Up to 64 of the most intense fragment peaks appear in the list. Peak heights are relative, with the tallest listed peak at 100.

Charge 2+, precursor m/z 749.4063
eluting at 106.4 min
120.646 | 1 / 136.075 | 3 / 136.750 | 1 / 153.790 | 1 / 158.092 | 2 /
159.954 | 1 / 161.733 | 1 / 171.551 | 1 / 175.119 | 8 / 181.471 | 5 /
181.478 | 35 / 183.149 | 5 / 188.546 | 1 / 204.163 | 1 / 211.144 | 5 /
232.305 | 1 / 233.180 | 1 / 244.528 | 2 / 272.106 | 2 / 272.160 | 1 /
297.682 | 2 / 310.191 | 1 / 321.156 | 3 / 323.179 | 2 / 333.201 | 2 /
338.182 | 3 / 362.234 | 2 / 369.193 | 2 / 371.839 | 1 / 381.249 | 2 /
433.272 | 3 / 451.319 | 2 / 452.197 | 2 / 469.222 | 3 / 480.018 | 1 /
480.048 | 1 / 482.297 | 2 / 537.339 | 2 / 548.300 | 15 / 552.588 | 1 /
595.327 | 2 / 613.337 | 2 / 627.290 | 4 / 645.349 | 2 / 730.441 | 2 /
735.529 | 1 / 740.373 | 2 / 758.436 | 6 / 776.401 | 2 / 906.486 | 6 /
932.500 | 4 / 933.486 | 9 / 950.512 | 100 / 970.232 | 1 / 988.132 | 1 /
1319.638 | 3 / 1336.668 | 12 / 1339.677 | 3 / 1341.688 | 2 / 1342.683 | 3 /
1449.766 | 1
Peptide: [TMTpro]-GADPLIGTMYR
Match confidence: 99%
Lower-ranked matches: none close
Molecular formula: C60[13C]7H109N15[15N]2O19S | Monoisotopic mass: 1496.7982 Da | Intensity explained: 63% | Backbone bonds with an ion: 9 of 10 | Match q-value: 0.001 | Residues the ladder does not order: G7-T8
Peak assignments:
950.51: y8
548.30: b3
933.49: y8-NH3
175.12: y1
758.44: b5
211.14: int(PL)
183.15: int(PL-CO)
932.50: y8-H2O
627.29: y5
321.16: y2-NH3
469.22: y3
136.08: Imm-Y
338.18: y2
433.27: b2
740.37: y6
452.20: y3-NH3
381.25: int(PLIG)
482.30: int(PLIGT)
613.34: int(PLIGTM)
158.09: y1-NH3
645.35: b4
362.23: b1
730.44: a5
272.16: int(IGT)

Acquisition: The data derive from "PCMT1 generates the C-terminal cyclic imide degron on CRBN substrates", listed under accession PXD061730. Organisms in this study: Homo sapiens and Mus musculus. The sample: run type: fraction series; material: hippocampus; tmt channels: wild type and Crbn knockout mice (4 each); fraction: 10. Enzymatic digestion was performed using trypsin. The instrument was Orbitrap Eclipse, and the fragmentation method was HCD.